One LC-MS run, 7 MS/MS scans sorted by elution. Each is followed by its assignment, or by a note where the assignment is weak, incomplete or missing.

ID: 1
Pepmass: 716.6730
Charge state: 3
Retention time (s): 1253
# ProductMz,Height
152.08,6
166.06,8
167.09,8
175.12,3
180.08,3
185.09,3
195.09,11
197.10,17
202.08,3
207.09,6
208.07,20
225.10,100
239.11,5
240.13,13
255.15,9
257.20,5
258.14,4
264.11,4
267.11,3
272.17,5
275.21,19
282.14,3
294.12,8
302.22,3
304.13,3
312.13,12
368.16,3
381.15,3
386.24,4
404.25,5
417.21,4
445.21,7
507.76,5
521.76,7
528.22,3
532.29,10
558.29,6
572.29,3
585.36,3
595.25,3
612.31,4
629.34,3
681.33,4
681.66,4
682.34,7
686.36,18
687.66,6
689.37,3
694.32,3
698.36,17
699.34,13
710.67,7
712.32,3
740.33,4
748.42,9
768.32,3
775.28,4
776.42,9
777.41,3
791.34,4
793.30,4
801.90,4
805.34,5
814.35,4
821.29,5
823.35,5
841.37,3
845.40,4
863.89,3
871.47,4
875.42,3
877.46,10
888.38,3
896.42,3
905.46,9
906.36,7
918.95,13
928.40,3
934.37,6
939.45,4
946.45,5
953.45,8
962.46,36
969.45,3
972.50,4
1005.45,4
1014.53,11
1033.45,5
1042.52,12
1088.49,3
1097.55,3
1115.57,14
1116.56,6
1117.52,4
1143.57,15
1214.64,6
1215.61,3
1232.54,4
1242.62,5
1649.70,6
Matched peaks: 275.21 y2 +KK, 404.25 y3 +E, 776.42 y7, 905.46 y8 +E, 1042.52 y9 +H, 521.76 y9++, 1143.57 y10 +T, 572.29 y10++, 1242.62 y11 +V, 801.90 y14++ +SC[Carbamidomethyl]L, 875.42 y15++ +F, 918.95 y16++ +S, 962.46 y17++ +S, 687.66 y18+++ +H, 225.10 b2 +SH, 312.13 b3 +S, 793.30 b7, 1005.45 b9 +LV, 823.35 b15++, 257.20 y2-H2O, 386.24 y3-H2O, 953.45 y17-H2O++, 207.09 b2-H2O, 294.12 b3-H2O, 381.15 b4-H2O, 528.22 b5-H2O, 775.28 b7-H2O, 888.38 b8-H2O, 1088.49 b10-H2O, 814.35 b15-H2O++, 863.89 b16-H2O++, 928.40 b17-H2O++, 197.10 a2, 710.67 precursor-H2O+++, 239.11 int(TH), 240.13 int(EK-H2O), 258.14 int(EK), 267.11 int(HE), 368.16 int(THE)
Top candidate: SHSSFSC[Carbamidomethyl]LVTHEGS[Formyl]TVEKK (prob. 30%) or SHSSFS[Formyl]C[Carbamidomethyl]LVTHEGSTVEKK (prob. 30%) or SHSSFSC[Carbamidomethyl]LVTHEGST[Formyl]VEKK (prob. 15%)
These differ only in where the modification sits.
Neutral mass: 2146.997 Da

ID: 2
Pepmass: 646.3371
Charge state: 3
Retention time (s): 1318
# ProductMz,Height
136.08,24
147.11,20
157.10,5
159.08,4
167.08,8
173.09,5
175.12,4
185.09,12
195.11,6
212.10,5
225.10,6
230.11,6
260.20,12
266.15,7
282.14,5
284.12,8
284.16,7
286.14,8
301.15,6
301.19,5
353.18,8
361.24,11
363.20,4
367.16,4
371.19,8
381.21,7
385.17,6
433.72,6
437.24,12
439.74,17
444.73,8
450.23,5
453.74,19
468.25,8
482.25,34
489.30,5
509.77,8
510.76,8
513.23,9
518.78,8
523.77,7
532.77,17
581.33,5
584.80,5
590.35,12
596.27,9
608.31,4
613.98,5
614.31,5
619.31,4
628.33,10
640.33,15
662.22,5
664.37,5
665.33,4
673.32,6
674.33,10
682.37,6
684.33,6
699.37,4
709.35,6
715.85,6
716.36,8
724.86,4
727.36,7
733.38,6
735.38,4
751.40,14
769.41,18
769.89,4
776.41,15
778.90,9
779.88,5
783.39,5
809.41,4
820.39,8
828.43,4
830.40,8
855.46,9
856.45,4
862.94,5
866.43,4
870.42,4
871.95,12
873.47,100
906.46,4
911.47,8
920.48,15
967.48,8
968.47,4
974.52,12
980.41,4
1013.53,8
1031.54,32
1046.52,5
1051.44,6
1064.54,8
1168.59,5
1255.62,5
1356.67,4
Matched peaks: 147.11 y1 +K, 260.20 y2 +L, 361.24 y3 +T, 489.30 y4 +Q, 590.35 y5 +T, 776.41 y7 +GE, 873.47 y8 +P, 437.24 y8++, 974.52 y9 +T, 1031.54 y10 +G, 1168.59 y11 +H, 584.80 y11++, 1255.62 y12 +S, 628.33 y12++, 1356.67 y13 +T, 735.38 y14++ +I, 778.90 y15++ +S, 828.43 y16++ +V, 871.95 y17++ +S, 920.48 y18++ +P, 613.98 y18+++, 195.11 b2 +PP, 282.14 b3 +S, 381.21 b4 +V, 468.25 b5 +S, 581.33 b6 +I, 682.37 b7 +T, 769.41 b8 +S, 906.46 b9 +H, 453.74 b9++, 482.25 b10++ +G, 1064.54 b11 +T, 532.77 b11++, 674.33 b14++ +PGE, 724.86 b15++ +T, 855.46 y8-H2O, 856.45 y8-NH3, 1013.53 y10-H2O, 619.31 y12-H2O++, 769.89 y15-H2O++, 862.94 y17-H2O++, 911.47 y18-H2O++, 363.20 b4-H2O, 450.23 b5-H2O, 664.37 b7-H2O, 751.40 b8-H2O, 444.73 b9-H2O++, 1046.52 b11-H2O, 523.77 b11-H2O++, 665.33 b14-H2O++, 715.85 b15-H2O++, 779.88 b16-H2O++, 830.40 b17-H2O++, 640.33 precursor-H2O+++, 157.10 int(PS-CO), 159.08 int(GT), 167.08 int(PS-H2O), 185.09 int(PS), 212.10 int(TQ-H2O), 225.10 int(SH), 230.11 int(TQ), 266.15 int(PSV-H2O), 284.12 int(PGE), 284.16 int(PSV), 371.19 int(PSVS), 385.17 int(TPGE), 513.23 int(PGETQ), 716.36 b15-H2O++ 13C
Top candidate: PPSVSITSHGTPGETQTLK (prob. 99%)
Formula: C83H137N23O30 | Error: -0.4 ppm | Neutral mass: 1935.989 Da

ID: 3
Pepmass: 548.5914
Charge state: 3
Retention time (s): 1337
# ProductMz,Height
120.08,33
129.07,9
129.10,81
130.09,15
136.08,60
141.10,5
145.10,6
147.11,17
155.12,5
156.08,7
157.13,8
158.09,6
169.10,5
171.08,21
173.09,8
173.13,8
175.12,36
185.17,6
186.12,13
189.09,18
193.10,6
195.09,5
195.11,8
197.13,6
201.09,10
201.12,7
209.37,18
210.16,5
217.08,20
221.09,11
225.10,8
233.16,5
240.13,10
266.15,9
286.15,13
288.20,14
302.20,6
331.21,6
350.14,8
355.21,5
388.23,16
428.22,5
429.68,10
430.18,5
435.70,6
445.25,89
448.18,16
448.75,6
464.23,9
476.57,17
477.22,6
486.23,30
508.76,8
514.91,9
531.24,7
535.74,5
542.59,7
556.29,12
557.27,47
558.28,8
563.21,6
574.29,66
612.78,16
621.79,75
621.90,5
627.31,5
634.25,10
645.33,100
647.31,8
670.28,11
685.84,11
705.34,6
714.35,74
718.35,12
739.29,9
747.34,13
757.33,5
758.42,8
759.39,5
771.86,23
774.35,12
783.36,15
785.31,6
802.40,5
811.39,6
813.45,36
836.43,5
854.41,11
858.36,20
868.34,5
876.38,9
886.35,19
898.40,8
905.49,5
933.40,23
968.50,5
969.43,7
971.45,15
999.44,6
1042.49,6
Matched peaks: 175.12 y1 +R, 331.21 y3 +GV, 388.23 y4 +G, 445.25 y5 +G, 574.29 y6 +E, 645.33 y7 +A, 758.42 y8 +I, 905.49 y9 +F, 557.27 y11++ +GE[Cation:Na], 621.79 y12++ +E, 685.84 y13++ +K, 714.35 y14++ +G, 476.57 y14+++, 771.86 y15++ +D, 514.91 y15+++, 217.08 b2 +TD, 531.24 b5 +GKE, 739.29 b7 +GE[Cation:Na], 886.35 b8 +F, 999.44 b9 +I, 535.74 b10++ +A, 158.09 y1-NH3, 428.22 y5-NH3, 556.29 y6-H2O, 612.78 y12-H2O++, 705.34 y14-H2O++, 868.34 b8-H2O, 189.09 a2, 858.36 a8, 971.45 a9, 542.59 precursor-H2O+++, 173.09 int(AE-CO), 186.12 int(GK), 201.09 int(AE), 120.08 F immonium
Top candidate: TDGKEGEFIAEGGGVR, carrying a sodium ion in place of a proton (+21.982 Da) at an undetermined site (prob. 90%)
Neutral mass: 1642.752 Da

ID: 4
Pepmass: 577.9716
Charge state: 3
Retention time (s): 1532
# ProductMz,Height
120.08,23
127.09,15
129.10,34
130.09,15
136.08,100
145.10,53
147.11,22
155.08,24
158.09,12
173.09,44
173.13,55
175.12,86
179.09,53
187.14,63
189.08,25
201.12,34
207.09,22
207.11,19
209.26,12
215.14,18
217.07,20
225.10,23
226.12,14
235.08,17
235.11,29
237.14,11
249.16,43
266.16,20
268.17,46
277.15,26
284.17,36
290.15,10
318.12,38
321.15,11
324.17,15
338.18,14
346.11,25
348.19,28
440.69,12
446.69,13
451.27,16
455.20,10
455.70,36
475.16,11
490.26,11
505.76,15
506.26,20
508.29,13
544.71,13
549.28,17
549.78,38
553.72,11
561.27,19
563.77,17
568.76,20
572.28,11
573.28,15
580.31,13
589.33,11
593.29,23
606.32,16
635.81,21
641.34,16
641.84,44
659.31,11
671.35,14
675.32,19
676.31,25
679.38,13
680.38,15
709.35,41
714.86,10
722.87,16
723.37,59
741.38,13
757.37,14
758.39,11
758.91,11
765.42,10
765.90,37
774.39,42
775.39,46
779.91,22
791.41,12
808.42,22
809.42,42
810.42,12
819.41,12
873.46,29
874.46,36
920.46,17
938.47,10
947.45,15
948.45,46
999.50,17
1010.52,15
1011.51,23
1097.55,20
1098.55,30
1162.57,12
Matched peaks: 147.11 y1 +K, 284.17 y2 +H, 561.27 y4 +NY, 675.32 y5 +N, 774.39 y6 +V, 873.46 y7 +V, 1010.52 y8 +H, 505.76 y8++, 1097.55 y9 +S, 549.28 y9++, 641.34 y11++ +AL, 722.87 y12++ +Y, 173.09 b2 +AT, 129.10 y1-H2O, 130.09 y1-NH3, 266.16 y2-H2O, 757.37 y6-NH3, 155.08 b2-H2O, 268.17 b3-H2O, 714.86 b13-H2O++, 145.10 a2, 324.17 int(SHV), 338.18 int(LSH), 348.19 int(LYA), 136.08 Y immonium, 506.26 y8++ 13C, 549.78 y9++ 13C, 641.84 y11++ 13C, 723.37 y12++ 13C, 874.46 y7 13C, 1011.51 y8 13C, 1098.55 y9 13C
Top candidate: ATLYALSHVVNNYHK via the M+2 peak (prob. 90%)
Formula: C79H120N22O22 | Neutral mass: 1730.893 Da (M+2 peak)

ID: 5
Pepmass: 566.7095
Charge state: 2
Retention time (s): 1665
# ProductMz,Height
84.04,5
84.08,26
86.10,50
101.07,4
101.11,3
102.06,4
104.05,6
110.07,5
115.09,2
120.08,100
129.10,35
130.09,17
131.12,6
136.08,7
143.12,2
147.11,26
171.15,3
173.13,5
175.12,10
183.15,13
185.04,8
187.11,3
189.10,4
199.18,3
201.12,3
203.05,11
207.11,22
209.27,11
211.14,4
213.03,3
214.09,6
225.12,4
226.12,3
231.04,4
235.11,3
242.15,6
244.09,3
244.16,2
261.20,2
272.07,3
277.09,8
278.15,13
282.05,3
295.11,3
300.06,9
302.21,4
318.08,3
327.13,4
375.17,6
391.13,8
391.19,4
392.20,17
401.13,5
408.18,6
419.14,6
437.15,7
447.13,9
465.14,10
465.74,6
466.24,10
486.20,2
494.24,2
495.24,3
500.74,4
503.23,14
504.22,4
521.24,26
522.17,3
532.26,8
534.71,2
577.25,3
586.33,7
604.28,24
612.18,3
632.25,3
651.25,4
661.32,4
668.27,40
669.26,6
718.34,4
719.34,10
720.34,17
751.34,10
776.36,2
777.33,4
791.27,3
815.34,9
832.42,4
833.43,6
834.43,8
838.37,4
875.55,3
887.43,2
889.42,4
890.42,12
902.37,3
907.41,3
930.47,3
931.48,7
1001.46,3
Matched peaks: 147.11 y1 +K, 278.15 y2 +M, 392.20 y3 +N, 521.24 y4 +E, 668.27 y5 +M[Oxidation], 815.34 y6 +F, 408.18 y6++, 902.37 y7 +S, 231.04 b2 +C[Pyro-carbamidomethyl]S, 318.08 b3 +S, 465.14 b4 +F, 612.18 b5 +M[Oxidation], 129.10 y1-H2O, 130.09 y1-NH3, 375.17 y3-NH3, 503.23 y4-H2O, 604.28 y5-CH4SO, 651.25 y5-NH3, 751.34 y6-CH4SO, 838.37 y7-CH4SO, 486.20 y8-H2O++, 213.03 b2-H2O, 300.06 b3-H2O, 447.13 b4-H2O, 791.27 b7-CH4SO, 203.05 a2, 437.15 a4, 534.71 precursor-CH4SO++, 207.11 int(SF-CO), 235.11 int(SF), 244.09 int(EN), 277.09 int(M[Oxidation]E), 295.11 int(FM[Oxidation]), 391.13 int(M[Oxidation]EN), 522.17 int(M[Oxidation]ENM), 84.04 E-H2O immonium, 84.08 K-NH3 immonium, 101.11 K immonium, 102.06 E immonium, 104.05 M immonium, 120.08 F immonium
Top candidate: C[Pyro-carbamidomethyl]SSFM[Oxidation]ENMK (prob. 75%)
Neutral mass: 1131.404 Da

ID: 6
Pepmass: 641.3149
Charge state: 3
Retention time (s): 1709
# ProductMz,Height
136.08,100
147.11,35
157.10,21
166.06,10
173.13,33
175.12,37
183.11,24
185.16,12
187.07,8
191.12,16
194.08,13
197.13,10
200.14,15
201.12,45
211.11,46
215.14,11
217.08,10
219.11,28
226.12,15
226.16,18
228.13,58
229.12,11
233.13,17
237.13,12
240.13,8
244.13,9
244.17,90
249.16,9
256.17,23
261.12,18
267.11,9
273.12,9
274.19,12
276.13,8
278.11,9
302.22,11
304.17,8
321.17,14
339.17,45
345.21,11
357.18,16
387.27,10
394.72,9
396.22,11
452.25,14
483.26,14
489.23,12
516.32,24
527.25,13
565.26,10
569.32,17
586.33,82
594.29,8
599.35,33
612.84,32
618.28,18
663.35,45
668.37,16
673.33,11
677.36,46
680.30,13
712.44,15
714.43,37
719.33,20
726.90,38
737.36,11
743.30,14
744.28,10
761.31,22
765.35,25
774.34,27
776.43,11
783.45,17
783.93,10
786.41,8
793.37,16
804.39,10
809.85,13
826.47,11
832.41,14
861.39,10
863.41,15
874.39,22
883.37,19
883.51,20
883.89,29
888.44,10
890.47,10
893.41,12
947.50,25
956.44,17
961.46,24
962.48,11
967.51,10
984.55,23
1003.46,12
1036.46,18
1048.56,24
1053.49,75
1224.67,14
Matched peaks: 175.12 y1 +R, 274.19 y2 +V, 387.27 y3 +I, 516.32 y4 +E, 663.35 y5 +M[Oxidation], 776.43 y6 +I, 890.47 y7 +N, 947.50 y8 +G, 1048.56 y9 +T, 761.31 b7, 874.39 b8 +L, 599.35 y5-CH4SO, 712.44 y6-CH4SO, 826.47 y7-CH4SO, 883.51 y8-CH4SO, 984.55 y9-CH4SO, 673.33 y12-NH3++, 743.30 b7-H2O, 744.28 b7-NH3, 961.46 precursor++
Top candidate: N[Deamidated]NKDSNSLTGNIM[Oxidation]EIVR (prob. 50%) or NN[Deamidated]KDSNSLTGNIM[Oxidation]EIVR (prob. 30%) or NNKDSN[Deamidated]SLTGNIM[Oxidation]EIVR (prob. 10%)
These differ only in where the modification sits.
Neutral mass: 1920.923 Da

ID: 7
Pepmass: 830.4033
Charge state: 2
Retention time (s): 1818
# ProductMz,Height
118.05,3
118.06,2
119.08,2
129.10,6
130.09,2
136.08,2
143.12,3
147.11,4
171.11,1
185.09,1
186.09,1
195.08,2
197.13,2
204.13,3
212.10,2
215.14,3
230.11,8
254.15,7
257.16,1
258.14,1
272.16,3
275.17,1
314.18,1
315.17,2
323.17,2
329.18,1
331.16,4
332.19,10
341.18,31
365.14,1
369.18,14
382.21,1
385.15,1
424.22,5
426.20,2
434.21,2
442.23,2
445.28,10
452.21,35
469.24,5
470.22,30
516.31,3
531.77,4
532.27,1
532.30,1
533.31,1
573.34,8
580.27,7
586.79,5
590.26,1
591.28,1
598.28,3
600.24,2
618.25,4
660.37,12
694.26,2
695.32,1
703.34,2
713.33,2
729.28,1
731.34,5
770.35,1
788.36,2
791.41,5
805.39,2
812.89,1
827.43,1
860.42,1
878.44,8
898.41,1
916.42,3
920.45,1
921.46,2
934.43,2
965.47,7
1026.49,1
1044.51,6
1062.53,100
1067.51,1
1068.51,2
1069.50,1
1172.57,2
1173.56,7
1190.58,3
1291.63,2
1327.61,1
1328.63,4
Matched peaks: 147.11 y1 +K, 204.13 y2 +G, 332.19 y3 +Q, 445.28 y4 +L, 532.30 y5 +S, 920.45 y8 +SWD, 1067.51 y9 +F, 1327.61 y11 +PY, 331.16 b3 +KSD, 591.28 b5 +PY, 129.10 y1-H2O, 130.09 y1-NH3, 314.18 y3-H2O, 315.17 y3-NH3, 452.21 y8-NH3++, 713.33 y12-NH3++, 136.08 Y immonium, 921.46 y8 13C, 1068.51 y9 13C
Top candidate: KSDPYFSWDSLQGK via the M+2 peak (prob. 99%)
Formula: C76H108N18O24 | Neutral mass: 1658.792 Da (M+2 peak)

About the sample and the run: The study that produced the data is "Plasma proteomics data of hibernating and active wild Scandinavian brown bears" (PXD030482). The specimen is from Ursus arctos arctos. Plasma proteomics of wild subadult Scandinavian brown bears sampled during hibernation (winter) and in the active state (summer). Paired winter and summer samples from the same bears allow identification of proteins linked to hibernation physiology. EDTA plasma denatured with deoxycholate, reduced, alkylated, 50K MWCO filtration, permeate trypsin digested, StageTip desalted; nanoLC (C18, 60 min gradient) Q Exactive HF, data-dependent top-20 HCD, positive mode. The sample: material: blood plasma (EDTA); extract: 50K MWCO filter permeate. The peptides come from proteins digested with trypsin. Mass spectrometer: Q Exactive HF. Fragmentation method: HCD.